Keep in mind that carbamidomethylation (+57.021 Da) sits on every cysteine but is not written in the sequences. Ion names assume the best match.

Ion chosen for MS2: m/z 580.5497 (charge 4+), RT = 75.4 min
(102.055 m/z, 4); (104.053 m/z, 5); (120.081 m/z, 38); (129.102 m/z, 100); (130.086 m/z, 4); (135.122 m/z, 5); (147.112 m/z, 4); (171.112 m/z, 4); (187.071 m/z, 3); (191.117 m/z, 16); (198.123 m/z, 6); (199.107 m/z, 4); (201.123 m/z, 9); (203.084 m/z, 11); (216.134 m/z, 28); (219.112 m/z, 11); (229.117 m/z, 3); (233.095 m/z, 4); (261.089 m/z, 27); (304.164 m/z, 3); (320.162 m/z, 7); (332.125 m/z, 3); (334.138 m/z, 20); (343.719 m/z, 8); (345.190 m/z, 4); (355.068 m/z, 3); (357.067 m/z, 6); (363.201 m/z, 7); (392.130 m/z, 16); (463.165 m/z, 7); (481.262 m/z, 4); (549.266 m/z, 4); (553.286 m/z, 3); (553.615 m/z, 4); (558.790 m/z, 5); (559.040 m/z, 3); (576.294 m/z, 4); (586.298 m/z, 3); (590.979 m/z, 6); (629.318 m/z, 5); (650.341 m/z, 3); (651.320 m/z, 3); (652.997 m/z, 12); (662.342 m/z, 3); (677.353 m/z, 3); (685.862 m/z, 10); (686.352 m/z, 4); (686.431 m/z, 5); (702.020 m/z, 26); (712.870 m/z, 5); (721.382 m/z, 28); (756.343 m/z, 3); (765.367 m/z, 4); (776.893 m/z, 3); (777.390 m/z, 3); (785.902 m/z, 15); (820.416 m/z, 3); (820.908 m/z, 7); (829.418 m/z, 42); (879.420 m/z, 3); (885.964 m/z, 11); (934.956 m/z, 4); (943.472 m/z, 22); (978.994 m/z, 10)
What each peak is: 147.112 y_1 +K, 686.431 y_6, 343.719 y_6(2+), 650.341 y_11(2+), 685.862 y_12(2+) +A, 721.382 y_13(2+) +A, 481.262 y_13(3+), 785.902 y_14(2+) +E, 829.418 y_15(2+) +S, 553.286 y_15(3+), 885.964 y_16(2+) +L, 590.979 y_16(3+), 943.472 y_17(2+) +D, 629.318 y_17(3+), 978.994 y_18(2+) +A, 652.997 y_18(3+), 702.020 y_19(3+) +F, 558.790 y_20(4+) +K, 216.134 b_2 +SK, 363.201 b_3 +F, 549.266 b_5 +AD, 662.342 b_6 +L, 129.102 y_1-H2O, 130.086 y_1-NH3, 201.123 y_2-NH3, 677.353 y_12-NH3(2+), 712.870 y_13-NH3(2+), 776.893 y_14-H2O(2+), 777.390 y_14-NH3(2+), 820.416 y_15-H2O(2+), 820.908 y_15-NH3(2+), 934.956 y_17-NH3(2+), 198.123 b_2-H2O, 199.107 b_2-NH3, 345.190 b_3-H2O, 576.294 precursor-NH3(4+), 187.071 internal-AD, 191.117 internal-FA-CO, 219.112 internal-FA, 229.117 internal-DL, 334.138 internal-FAD, 102.055 E immonium, 120.081 F immonium, 553.615 y_15(3+) M+1, 559.040 y_20(4+) M+1
Match: SKFADLSEAANRNNDALRQAK
Estimated probability: 99%
PTMs: none
Monoisotopic mass: 2318.1727 Da
Explained intensity: 81%
Bond coverage: 12 of 20
Protein: Vimentin (VIM, P08670)
Protein's organism: Homo sapiens
Order taken from the database: N11-D15, A16-A20

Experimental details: The material is from Homo sapiens. Digestion: trypsin. Peptide fragmentation: HCD.